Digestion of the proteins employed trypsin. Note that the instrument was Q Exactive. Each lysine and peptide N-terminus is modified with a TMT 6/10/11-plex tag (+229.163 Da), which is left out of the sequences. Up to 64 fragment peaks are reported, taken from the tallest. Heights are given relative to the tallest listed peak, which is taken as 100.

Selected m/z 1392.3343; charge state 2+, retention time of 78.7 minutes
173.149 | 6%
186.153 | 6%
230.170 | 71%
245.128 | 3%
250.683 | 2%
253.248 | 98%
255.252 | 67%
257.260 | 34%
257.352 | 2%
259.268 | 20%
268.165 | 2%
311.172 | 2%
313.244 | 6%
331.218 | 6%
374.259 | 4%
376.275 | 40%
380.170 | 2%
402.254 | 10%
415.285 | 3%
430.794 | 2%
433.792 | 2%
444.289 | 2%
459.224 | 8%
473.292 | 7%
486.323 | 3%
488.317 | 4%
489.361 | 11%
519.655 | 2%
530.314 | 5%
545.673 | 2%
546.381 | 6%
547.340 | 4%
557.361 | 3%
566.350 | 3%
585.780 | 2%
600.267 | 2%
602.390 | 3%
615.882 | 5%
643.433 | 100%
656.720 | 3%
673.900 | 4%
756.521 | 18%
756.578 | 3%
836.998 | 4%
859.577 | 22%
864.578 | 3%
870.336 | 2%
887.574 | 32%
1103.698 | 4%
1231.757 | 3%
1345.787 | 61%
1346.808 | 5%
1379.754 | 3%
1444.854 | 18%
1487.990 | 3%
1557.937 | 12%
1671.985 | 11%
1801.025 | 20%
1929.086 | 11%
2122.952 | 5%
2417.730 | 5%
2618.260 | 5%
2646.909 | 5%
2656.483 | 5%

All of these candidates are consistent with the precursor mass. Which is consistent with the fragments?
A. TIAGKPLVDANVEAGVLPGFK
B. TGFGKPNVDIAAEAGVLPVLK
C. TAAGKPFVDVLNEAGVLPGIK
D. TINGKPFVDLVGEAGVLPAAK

C = TAAGKPFVDVLNEAGVLPGIK. A count of matched b and y ions gives 2 for A, 3 for B, 16 for C and 2 for D.

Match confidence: confident
Ions assigned: y4+ at 643.433; whole tag at 230.170; b9+ at 1345.787; y1+ at 376.275; b5+ at 887.574; a5+ at 859.577; b13+ at 1801.025; y5+ at 756.521; b10+ at 1444.854; b11+ at 1557.937; y2+ at 489.361; b15+ at 1929.086; b12+ at 1671.985; b2+ at 402.254; internal PFVD at 459.224; b3+ at 473.292; b1+ at 331.218; y3+ at 546.381; b4+ at 530.314; a2+ at 374.259; internal AGK at 486.323; internal AAGK at 557.361; internal KPF at 602.390; internal PF at 245.128; internal GK at 415.285; internal LPG at 268.165